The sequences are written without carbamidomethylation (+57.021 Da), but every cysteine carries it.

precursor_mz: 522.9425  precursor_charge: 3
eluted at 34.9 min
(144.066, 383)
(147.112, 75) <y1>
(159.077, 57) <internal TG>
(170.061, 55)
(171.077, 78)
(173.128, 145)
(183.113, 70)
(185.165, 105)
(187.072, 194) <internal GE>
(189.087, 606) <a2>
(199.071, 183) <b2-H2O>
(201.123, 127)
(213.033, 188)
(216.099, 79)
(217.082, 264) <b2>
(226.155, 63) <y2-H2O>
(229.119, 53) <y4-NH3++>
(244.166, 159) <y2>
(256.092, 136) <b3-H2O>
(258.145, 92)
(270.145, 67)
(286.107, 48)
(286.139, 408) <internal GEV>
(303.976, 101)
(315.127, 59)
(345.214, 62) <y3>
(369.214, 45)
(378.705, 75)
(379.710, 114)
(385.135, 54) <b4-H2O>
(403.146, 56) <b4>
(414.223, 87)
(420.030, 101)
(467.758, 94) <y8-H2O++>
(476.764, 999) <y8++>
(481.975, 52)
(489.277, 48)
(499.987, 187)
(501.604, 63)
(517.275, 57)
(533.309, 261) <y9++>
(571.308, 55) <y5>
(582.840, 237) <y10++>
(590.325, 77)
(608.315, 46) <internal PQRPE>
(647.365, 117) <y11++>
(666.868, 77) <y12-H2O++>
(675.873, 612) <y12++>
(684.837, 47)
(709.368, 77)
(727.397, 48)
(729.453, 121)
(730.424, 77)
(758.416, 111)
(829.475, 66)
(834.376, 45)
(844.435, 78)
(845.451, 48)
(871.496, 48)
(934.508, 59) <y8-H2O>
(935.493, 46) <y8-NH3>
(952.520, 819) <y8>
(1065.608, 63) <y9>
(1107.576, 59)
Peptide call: DTGEVIPQRPETPK, 0.99
Modified residues: none; Elemental formula: C67H111N19O24; Calculated monoisotopic mass: 1565.8049 Da; Bonds covered: 9 of 13; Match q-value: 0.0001; Order not shown by the fragments: D1-T2, P7-R9, P10-E11

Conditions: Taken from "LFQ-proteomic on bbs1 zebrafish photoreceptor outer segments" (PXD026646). The sample comes from Danio rerio. Sample details: material: photoreceptor outer segments (retina); genotype: bbs1 knockout; time: adult, 5 months; extract: sucrose gradient enriched outer segments. Proteins were proteolysed with trypsin. These are HCD spectra acquired on Q Exactive HF.